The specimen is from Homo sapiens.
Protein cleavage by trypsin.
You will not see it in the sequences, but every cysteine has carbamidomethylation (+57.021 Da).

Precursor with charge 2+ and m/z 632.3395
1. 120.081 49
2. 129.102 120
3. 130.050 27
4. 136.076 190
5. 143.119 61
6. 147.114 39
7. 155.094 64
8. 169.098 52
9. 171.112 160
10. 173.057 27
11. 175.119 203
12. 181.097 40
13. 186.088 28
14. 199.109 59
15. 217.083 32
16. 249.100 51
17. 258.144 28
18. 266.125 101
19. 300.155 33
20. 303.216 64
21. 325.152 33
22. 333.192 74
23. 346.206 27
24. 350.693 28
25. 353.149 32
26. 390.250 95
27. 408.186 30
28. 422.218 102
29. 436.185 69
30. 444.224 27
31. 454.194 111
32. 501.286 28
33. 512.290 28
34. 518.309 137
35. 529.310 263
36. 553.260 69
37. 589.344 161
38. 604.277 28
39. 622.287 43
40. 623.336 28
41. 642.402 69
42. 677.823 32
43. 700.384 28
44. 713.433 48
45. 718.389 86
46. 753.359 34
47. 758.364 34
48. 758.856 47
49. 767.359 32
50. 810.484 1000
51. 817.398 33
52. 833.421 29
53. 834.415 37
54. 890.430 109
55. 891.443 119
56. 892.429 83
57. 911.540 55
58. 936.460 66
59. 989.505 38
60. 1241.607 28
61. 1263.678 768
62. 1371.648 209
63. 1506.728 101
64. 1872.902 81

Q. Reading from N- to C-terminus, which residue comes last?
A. It is arginine (R).

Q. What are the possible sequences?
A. (-17.03)-QGSPTPALPEKR (99%)

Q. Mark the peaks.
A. 175.12 (y(1)), 303.22 (y(2)), 325.15 (a(4)), 353.15 (b(4)), 436.19 (b(5)-18), 454.19 (b(5)), 512.29 (y(4)-17), 529.31 (y(4)), 604.28 (b(7)-18), 622.29 (b(7)), 623.34 (precursor-18^2), 642.40 (y(5)), 713.43 (y(6)), 810.48 (y(7)), 911.54 (y(8)), 1263.68 (precursor)

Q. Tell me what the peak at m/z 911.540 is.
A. Assignment for m/z 911.540: y(8), i.e. the last 8 residues (TPALPEKR), charge 1+.

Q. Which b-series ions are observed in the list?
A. b4, b5 and b7.

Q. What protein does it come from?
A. Tensin-1 (TNS1, Q9HBL0), residues 1483 to 1494.